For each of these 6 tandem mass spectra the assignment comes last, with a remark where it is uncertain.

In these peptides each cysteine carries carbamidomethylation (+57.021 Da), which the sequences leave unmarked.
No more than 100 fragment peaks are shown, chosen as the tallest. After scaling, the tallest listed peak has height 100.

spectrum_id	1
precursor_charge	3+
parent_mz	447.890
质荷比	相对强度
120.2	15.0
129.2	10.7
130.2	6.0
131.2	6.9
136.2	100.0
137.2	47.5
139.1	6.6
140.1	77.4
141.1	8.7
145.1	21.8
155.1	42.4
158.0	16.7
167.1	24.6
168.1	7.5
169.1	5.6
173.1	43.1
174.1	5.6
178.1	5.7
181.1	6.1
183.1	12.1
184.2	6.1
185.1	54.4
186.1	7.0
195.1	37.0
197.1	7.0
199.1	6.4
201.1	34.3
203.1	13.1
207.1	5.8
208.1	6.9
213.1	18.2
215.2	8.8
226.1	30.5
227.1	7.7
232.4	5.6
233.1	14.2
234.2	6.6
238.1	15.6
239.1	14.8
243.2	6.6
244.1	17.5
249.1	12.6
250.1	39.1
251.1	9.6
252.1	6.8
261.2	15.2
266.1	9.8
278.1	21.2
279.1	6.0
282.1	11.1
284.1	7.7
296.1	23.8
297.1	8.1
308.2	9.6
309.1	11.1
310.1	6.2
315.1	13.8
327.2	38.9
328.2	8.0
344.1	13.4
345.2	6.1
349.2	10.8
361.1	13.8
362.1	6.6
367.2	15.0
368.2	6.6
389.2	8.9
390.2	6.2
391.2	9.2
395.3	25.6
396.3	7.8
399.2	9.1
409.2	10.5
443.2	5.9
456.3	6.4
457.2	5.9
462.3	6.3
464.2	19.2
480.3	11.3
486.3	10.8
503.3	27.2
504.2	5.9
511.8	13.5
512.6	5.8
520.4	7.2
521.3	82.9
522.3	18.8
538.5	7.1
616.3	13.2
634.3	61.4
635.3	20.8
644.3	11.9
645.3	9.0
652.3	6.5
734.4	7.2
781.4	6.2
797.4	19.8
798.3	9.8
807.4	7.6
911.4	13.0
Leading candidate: ETAENYLGHTAK[Label:13C(6)15N(2)] (confidence 99%)
Modified residues: a heavy SILAC label on K12
Protein's organism: Homo sapiens
Measured neutral mass: 1340.648 Da
Order not shown by the fragments: E1-E4
Labelled peaks: Y immonium = 136.2, y1 = 155.1, a2 = 203.1, y2-H2O = 208.1, y2 = 226.1, b3-H2O = 284.1, y3 = 327.2, y7^2+ = 399.2, y8^2+ = 456.3, y4 = 464.2, y5-H2O = 503.3, y5-H2O M+1 = 504.2, y5 = 521.3, y5 M+1 = 522.3, y6 = 634.3, y6 M+1 = 635.3, y7 = 797.4, y7 M+1 = 798.3, y8 = 911.4

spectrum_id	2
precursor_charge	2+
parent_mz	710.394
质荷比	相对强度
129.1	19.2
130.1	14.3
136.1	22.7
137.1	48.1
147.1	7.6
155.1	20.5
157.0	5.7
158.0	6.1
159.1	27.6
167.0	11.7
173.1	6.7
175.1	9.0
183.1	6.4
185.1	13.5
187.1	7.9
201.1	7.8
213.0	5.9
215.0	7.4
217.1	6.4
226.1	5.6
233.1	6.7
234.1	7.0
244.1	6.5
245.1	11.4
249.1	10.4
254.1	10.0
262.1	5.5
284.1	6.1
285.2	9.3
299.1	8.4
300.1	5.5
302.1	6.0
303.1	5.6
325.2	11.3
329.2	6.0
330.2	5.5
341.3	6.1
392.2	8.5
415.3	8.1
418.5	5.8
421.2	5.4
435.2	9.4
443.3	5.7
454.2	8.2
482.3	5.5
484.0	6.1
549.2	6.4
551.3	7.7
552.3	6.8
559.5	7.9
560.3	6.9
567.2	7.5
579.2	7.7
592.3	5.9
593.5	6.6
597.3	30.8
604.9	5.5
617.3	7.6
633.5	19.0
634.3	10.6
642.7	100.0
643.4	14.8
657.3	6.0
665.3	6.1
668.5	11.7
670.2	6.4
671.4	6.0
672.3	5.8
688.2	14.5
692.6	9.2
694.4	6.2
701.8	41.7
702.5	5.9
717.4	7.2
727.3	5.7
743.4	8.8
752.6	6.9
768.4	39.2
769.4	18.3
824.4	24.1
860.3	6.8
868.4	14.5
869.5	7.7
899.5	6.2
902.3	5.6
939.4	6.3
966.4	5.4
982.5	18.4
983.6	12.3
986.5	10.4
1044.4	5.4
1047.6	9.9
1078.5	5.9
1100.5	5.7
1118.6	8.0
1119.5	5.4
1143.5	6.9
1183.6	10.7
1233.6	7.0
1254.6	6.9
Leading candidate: WDK[Label:13C(6)15N(2)]NSLTLEAVK[Label:13C(6)15N(2)] (confidence 99%)
Modified residues: a heavy SILAC label on K3 and a heavy SILAC label on K12
Protein's organism: Homo sapiens
Measured neutral mass: 1418.773 Da
Order not shown by the fragments: S5-L6
Labelled peaks: y1-H2O = 137.1, y1 = 155.1, y2 = 254.1, b2-H2O = 284.1, b2 = 302.1, y3 = 325.2, b3-NH3 = 421.2, y4 = 454.2, y5-H2O = 549.2, y5 = 567.2, y11^2+ = 617.3, y6 = 668.5, precursor-H2O^2+ = 701.8, y8 = 868.4, y8 M+1 = 869.5, b8 = 966.4, y9 = 982.5, y9 M+1 = 983.6, b9-NH3 = 1078.5, y10 = 1118.6, y10 M+1 = 1119.5, y11 = 1233.6

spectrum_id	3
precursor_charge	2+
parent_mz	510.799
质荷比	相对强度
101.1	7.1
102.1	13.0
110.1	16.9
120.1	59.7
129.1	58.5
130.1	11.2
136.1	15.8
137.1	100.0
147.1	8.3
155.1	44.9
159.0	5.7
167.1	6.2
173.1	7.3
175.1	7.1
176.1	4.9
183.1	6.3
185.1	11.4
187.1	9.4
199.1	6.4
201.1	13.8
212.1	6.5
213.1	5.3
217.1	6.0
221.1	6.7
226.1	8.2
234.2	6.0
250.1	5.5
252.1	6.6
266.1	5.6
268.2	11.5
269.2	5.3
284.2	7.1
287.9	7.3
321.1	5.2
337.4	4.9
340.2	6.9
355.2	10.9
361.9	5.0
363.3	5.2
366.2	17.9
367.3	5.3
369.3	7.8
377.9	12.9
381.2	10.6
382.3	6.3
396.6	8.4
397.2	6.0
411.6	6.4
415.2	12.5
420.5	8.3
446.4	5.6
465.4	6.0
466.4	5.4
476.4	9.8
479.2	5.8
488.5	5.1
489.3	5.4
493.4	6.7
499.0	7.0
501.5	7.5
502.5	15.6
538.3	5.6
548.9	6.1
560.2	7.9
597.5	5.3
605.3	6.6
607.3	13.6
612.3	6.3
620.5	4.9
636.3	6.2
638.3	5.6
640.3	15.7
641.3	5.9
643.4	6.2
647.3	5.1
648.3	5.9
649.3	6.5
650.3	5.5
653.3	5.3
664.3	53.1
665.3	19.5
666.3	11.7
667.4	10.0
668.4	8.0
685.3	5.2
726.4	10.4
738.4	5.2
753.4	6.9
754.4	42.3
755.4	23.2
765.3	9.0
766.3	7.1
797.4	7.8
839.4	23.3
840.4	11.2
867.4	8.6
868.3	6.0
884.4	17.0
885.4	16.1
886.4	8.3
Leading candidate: unknown
Measured neutral mass: 1019.583 Da

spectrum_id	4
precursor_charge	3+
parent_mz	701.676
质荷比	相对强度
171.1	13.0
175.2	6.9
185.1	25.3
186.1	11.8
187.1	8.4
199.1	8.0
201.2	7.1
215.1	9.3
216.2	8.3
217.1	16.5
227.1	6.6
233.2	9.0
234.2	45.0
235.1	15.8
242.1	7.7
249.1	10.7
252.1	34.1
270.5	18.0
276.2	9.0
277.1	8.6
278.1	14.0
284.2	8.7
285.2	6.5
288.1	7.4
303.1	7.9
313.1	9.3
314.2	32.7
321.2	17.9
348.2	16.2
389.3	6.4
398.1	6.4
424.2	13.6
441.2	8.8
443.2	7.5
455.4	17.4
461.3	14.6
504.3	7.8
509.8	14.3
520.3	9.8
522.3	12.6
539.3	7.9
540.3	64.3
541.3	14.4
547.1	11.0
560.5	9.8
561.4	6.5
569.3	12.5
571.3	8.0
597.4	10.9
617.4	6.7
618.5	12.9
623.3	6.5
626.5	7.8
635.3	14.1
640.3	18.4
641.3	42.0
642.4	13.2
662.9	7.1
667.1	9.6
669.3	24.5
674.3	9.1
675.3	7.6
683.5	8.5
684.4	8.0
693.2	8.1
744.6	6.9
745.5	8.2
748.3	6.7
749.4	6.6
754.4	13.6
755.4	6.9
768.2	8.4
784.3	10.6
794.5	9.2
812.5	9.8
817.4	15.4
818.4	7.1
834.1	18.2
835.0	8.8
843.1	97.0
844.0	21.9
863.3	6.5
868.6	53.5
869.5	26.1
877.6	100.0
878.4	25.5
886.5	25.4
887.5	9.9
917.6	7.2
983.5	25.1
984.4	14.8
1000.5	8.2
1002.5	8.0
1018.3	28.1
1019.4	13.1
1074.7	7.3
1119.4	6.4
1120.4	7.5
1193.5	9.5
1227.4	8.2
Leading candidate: DK[Label:13C(6)15N(2)]S[Phospho]PVR[Label:13C(6)15N(4)]EPIDNLTPEER[Label:13C(6)15N(4)] (confidence 99%)
Modified residues: a heavy SILAC label on K2, phosphorylation on S3, a heavy SILAC label on R6 and a heavy SILAC label on R17
Protein's organism: Homo sapiens
Measured neutral mass: 2102.006 Da
Order not shown by the fragments: D1-K2, V5-P8
Labelled peaks: y1 = 185.1, b2-H2O = 234.2, b2 = 252.1, y2 = 314.2, b3-H3PO4 or y5^2+ = 321.2, y3 = 443.2, b8-H3PO4^2+ = 455.4, b8^2+ = 504.3, y4-H2O or b13^3+ = 522.3, y4 = 540.3, y4 M+1 = 541.3, b10-H3PO4^2+ = 569.3, y10^2+ or b15^3+ = 597.4, b10^2+ = 618.5, y5-H2O = 623.3, b11-H3PO4^2+ = 626.5, y5 = 641.3, y5 M+1 = 642.4, precursor-H3PO4^3+ = 669.3, y6 = 754.4, y6 M+1 = 755.4, y13^2+ = 794.5, b7-H3PO4 = 812.5, y14^2+ = 843.1, y7 = 868.6, y7 M+1 = 869.5, y15-H3PO4^2+ = 877.6, b15-H2O^2+ = 886.5, y15-H2O^2+ = 917.6, y8 = 983.5, y8 M+1 = 984.4

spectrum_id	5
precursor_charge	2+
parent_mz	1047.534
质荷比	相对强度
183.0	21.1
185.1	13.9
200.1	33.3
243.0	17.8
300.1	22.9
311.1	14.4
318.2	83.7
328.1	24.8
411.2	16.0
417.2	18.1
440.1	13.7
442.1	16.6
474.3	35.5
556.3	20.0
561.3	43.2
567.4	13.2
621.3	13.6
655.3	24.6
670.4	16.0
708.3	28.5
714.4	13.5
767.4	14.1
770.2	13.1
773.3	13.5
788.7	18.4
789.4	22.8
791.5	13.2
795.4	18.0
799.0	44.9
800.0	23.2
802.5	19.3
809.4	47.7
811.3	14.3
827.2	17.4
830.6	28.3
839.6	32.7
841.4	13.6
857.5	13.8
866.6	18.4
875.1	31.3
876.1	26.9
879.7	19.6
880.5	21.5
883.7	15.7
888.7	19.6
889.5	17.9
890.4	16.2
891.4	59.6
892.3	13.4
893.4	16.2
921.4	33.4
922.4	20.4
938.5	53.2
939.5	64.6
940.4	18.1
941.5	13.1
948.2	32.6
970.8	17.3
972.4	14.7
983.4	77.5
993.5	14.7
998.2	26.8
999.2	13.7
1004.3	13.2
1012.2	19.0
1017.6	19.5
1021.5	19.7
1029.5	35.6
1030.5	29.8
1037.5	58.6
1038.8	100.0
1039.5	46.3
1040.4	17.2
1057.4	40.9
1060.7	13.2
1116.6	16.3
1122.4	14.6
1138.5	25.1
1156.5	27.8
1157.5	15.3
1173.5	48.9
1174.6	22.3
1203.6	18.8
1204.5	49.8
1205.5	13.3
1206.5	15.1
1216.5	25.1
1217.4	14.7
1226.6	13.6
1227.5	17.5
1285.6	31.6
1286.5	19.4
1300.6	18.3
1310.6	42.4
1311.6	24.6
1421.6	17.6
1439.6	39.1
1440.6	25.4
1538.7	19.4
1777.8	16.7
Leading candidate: AQQNNVEHK[Label:13C(6)15N(2)]VETFSGVYK[Label:13C(6)15N(2)] (confidence 99%)
Modified residues: a heavy SILAC label on K9 and a heavy SILAC label on K18
Protein's organism: Homo sapiens
Measured neutral mass: 2093.053 Da
Order not shown by the fragments: Y17-K18
Labelled peaks: b2-NH3 = 183.0, b2 = 200.1, a3 or y2-H2O = 300.1, b3-NH3 = 311.1, y2 = 318.2, b3 = 328.1, y3 = 417.2, b4 = 442.1, y4 = 474.3, b5 = 556.3, y5 = 561.3, b6 = 655.3, y6 = 708.3, b13^2+ or b7-NH3 = 767.4, y7 = 809.4, b15^2+ = 839.6, a8 = 893.4, b8 = 921.4, b8 M+1 = 922.4, y8 = 938.5, y16^2+ = 948.2, y17^2+ = 1012.2, y9 = 1037.5, precursor-H2O^2+ = 1038.8, b9 = 1057.4, b10-H2O = 1138.5, b10 = 1156.5, b10 M+1 = 1157.5, y10 = 1173.5, y10 M+1 = 1174.6, b11 = 1285.6, b11 M+1 = 1286.5, y11 = 1310.6, y11 M+1 = 1311.6, y12 = 1439.6, y12 M+1 = 1440.6, y13 = 1538.7

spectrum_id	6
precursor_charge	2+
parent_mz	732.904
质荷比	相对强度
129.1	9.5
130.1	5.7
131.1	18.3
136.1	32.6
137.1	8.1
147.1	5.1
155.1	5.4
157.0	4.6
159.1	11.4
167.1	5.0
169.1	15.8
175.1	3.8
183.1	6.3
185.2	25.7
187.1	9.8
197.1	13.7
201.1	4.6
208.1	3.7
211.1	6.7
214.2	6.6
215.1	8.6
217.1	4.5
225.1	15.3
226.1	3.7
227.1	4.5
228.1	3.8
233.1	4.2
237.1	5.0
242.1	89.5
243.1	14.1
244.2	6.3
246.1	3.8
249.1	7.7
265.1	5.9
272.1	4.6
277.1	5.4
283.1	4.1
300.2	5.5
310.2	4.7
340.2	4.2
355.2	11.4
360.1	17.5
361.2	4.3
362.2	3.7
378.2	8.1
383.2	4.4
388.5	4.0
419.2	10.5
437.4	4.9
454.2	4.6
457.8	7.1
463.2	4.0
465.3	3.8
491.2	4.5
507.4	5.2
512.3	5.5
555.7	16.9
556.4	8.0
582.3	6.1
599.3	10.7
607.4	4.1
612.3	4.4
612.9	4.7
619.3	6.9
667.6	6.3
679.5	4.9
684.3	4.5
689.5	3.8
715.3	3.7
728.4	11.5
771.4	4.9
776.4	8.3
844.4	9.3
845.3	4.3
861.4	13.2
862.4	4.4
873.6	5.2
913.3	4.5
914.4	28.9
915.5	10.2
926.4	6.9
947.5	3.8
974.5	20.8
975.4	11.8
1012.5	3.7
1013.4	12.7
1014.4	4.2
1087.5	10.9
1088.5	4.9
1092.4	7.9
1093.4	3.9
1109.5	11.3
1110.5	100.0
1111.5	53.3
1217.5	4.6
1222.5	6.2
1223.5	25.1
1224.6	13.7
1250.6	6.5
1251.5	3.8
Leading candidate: LQLPVWEYK[Label:13C(6)15N(2)]DR[Label:13C(6)15N(4)] (confidence 99%)
Modified residues: a heavy SILAC label on K9 and a heavy SILAC label on R11
Protein's organism: Homo sapiens
Measured neutral mass: 1463.793 Da
Order not shown by the fragments: L1-Q2, Y8-K9
Labelled peaks: Y immonium = 136.1, W immonium = 159.1, y1-H2O = 167.1, y1 = 185.2, a2 = 214.2, b2-NH3 = 225.1, b2 = 242.1, y2-NH3 = 283.1, y2 = 300.2, b3 = 355.2, y3-NH3 = 419.2, y8^2+ = 555.7, y4-NH3 = 582.3, y4 = 599.3, y9^2+ = 612.3, y5 = 728.4, y6 = 914.4, y6 M+1 = 915.5, b8-NH3 = 1012.5, y7 = 1013.4, y7 M+1 = 1014.4, y8-H2O = 1092.4, y8-H2O M+1 = 1093.4, y8 = 1110.5, y8 M+1 = 1111.5, y9 = 1223.5, y9 M+1 = 1224.6

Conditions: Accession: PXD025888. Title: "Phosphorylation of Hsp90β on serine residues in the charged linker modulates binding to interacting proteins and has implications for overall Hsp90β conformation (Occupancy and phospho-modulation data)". Organism of origin: Homo sapiens. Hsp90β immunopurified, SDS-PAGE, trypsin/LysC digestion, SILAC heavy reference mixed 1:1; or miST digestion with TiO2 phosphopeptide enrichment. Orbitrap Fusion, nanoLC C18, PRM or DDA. MS used: Orbitrap Fusion. Low-resolution MS/MS; allow 0.5 m/z on fragment masses.